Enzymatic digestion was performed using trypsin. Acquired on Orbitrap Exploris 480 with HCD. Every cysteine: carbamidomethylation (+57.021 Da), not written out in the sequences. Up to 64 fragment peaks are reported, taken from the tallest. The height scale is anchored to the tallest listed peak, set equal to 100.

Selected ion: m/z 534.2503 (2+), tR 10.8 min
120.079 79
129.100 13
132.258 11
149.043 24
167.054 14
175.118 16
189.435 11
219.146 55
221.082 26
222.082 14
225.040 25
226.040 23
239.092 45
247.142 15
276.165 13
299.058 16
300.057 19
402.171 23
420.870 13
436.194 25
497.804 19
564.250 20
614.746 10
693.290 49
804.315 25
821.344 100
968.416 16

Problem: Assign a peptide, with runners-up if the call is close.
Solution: VFQECQTR
How sure: confident

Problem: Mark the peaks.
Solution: 120.079 immonium F, 175.118 y1, 219.146 a2, 247.142 b2, 276.165 y2, 402.171 y6-H2O++, 564.250 y4, 693.290 y5, 804.315 y6-NH3, 821.344 y6, 968.416 y7

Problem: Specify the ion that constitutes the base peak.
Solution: Peak at m/z 821.344, assigned y6: the last 6 residues (QECQTR), charge 1+.

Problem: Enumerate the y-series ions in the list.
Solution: y1, y2, y4, y5, y6 and y7.

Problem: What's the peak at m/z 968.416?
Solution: That peak, m/z 968.416, is y7: the last 7 residues (FQECQTR), charge 1+.

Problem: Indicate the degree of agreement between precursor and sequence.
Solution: The m/z calculates to 534.2506, so the error is -0.5 ppm.